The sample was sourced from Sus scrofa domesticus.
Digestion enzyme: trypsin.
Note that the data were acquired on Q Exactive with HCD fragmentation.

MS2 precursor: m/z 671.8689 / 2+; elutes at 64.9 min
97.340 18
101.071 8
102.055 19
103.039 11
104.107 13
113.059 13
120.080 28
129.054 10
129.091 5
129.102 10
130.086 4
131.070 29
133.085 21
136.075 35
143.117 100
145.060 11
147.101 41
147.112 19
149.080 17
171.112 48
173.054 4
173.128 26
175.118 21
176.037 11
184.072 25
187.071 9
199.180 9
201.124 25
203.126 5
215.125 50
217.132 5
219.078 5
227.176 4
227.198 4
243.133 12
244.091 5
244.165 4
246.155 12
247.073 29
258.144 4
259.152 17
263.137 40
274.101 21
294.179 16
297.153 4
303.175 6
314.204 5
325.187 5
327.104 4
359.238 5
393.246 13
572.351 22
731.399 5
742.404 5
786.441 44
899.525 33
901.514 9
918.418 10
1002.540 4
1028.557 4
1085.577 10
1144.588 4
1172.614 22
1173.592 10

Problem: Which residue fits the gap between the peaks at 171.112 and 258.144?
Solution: The spacing comes out at 87.032. That corresponds to serine (S), residue mass 87.032.

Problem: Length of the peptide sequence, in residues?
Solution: Residue count: 13.

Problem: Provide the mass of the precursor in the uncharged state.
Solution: Evaluating 2 × (m/z − 1.00728) gives 1341.723 Da.

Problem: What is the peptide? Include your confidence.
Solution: GISGEIDVNVIAR
Certainty: 99%

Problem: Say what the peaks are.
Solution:
* 175.118 = y1
* 246.155 = y2
* 359.238 = y3
* 572.351 = y5
* 786.441 = y7
* 899.525 = y8
* 1028.557 = y9
* 1085.577 = y10
* 1172.614 = y11
* 171.112 = b2
* 258.144 = b3
* 297.153 = b4-H2O
* 143.117 = a2
* 274.101 = int. SGE
* 102.055 = imm. E

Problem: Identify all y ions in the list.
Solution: y1, y2, y3, y5, y7, y8, y9, y10 and y11.